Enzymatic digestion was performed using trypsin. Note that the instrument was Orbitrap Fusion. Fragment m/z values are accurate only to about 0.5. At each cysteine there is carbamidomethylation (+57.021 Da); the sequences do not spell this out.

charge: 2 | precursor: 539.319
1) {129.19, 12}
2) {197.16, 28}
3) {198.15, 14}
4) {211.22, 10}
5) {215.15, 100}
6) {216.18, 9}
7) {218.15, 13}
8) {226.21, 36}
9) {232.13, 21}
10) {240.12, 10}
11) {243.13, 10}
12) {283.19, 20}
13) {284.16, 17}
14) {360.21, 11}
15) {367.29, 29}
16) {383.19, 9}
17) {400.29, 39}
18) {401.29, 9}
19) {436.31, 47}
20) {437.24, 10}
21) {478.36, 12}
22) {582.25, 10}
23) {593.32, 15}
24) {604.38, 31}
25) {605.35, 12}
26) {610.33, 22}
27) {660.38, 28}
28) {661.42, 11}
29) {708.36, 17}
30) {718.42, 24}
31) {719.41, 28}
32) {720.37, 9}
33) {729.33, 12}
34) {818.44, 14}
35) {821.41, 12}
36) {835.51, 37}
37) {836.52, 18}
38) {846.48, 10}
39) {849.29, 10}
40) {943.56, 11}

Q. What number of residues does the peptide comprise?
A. 10 residues.

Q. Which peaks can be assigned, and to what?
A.
- 232.13: y2 +NV
- 400.29: y4 +PA
- 610.33: y6 +PL
- 835.51: y8 +PK
- 243.13: b2 +EL
- 846.48: b8
- 383.19: y4-NH3
- 593.32: y6-NH3
- 660.38: b6-H2O
- 943.56: b9-NH3
- 215.15: a2
- 818.44: y8-NH3 or a8
- 401.29: y4 M+1
- 836.52: y8 M+1

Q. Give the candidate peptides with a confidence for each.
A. ELPKPLPANV, confident, 99%